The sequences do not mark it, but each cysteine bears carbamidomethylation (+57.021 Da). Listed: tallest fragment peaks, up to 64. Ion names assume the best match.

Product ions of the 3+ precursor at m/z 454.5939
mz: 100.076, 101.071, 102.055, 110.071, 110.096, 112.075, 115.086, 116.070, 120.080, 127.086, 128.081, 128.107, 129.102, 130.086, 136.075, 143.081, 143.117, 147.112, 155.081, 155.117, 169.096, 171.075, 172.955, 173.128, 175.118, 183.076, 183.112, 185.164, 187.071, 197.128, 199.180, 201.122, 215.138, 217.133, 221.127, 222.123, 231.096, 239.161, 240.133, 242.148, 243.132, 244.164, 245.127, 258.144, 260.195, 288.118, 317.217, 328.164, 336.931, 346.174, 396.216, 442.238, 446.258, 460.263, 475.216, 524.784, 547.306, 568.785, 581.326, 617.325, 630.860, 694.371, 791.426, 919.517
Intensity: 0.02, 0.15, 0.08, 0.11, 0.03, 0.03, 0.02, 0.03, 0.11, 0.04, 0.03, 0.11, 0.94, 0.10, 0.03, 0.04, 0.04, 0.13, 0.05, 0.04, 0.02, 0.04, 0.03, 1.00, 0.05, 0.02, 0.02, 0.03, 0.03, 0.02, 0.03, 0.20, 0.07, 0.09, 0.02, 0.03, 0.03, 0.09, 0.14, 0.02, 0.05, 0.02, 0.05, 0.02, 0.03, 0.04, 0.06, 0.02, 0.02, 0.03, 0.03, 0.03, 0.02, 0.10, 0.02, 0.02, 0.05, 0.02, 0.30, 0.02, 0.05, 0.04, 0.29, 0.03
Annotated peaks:
- 147.112: y1
- 260.195: y2
- 317.217: y3
- 446.258: y4
- 547.306: y5
- 694.371: y6
- 791.426: y7
- 396.216: y7^2+
- 919.517: y8
- 460.263: y8^2+
- 524.784: y9^2+
- 581.326: y10^2+
- 630.860: y11^2+
- 201.122: b2
- 129.102: y1-18
- 130.086: y1-17
- 183.112: b2-18
- 173.128: a2
- 187.071: internal EG
- 215.138: internal LE-28
- 217.133: internal PF-28
- 231.096: internal TE
- 240.133: internal EK-18
- 243.132: internal LE
- 245.127: internal PF
- 258.144: internal EK
- 288.118: internal TEG
- 328.164: internal PFT-18
- 346.174: internal PFT
- 475.216: internal PFTE
- 102.055: E immonium
- 120.080: F immonium
Possible peptides:
#1 TVLEKPFTEGLK 0.99
Modified residues: none | Elemental formula: C63H104N14O19 | Monoisotopic mass: 1360.7602 Da | Mass error: -0.3 ppm | Cleavages seen: 11 of 11 | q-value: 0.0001 | Residues the ladder does not order: none

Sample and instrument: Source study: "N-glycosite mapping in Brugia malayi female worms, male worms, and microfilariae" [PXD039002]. The sample is from Brugia malayi. Experimental condition: material: whole worms; time: adult male; treatment: PNGase F deglycosylation in 18O water; extract: total tryptic peptides (no enrichment). Peptides were produced with trypsin as the protease. MS instrument: Q Exactive.